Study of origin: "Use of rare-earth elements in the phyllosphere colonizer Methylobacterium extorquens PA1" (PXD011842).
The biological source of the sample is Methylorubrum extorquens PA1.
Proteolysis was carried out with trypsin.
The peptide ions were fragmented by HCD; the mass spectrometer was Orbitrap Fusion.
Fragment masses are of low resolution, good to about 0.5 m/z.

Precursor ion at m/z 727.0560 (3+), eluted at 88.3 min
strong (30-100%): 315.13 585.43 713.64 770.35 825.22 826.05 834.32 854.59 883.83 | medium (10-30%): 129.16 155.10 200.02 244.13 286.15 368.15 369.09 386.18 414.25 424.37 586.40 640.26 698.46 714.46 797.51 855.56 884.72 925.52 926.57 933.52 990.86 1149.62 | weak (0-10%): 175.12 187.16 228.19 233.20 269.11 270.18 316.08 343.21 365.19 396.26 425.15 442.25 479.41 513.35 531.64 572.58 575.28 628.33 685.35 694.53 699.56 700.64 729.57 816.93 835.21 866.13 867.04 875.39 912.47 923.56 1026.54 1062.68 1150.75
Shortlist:
1. AGADVVQIFESHAGVLPALER | 99%
Modifications: none
Monoisotopic mass: 2178.1433 Da
Precursor error: +1.3 ppm
Share of listed intensity explained: 64%
Source protein: Uroporphyrinogen decarboxylase (hemE, A0AAX3WLZ1)
Position in protein: 207-227
Organism: Methylorubrum extorquens
Neutral mass: 2178.146 Da
What each peak is:
129.16	b2
175.12	y1
200.02	b3
286.15	y2-H2O
315.13	b4
396.26	b5-H2O
414.25	b5
513.35	b6
575.28	y11(2+)
585.43	y5
586.40	y5 13C
640.26	y12(2+)
698.46	y6
699.56	y6 13C
713.64	y13(2+)
770.35	y14(2+)
797.51	y7
825.22	y15-H2O(2+)
834.32	y15(2+)
854.59	y8
855.56	y8 13C
883.83	y16(2+)
925.52	y9
990.86	y18(2+)
1062.68	y10
1149.62	y11
1150.75	y11 13C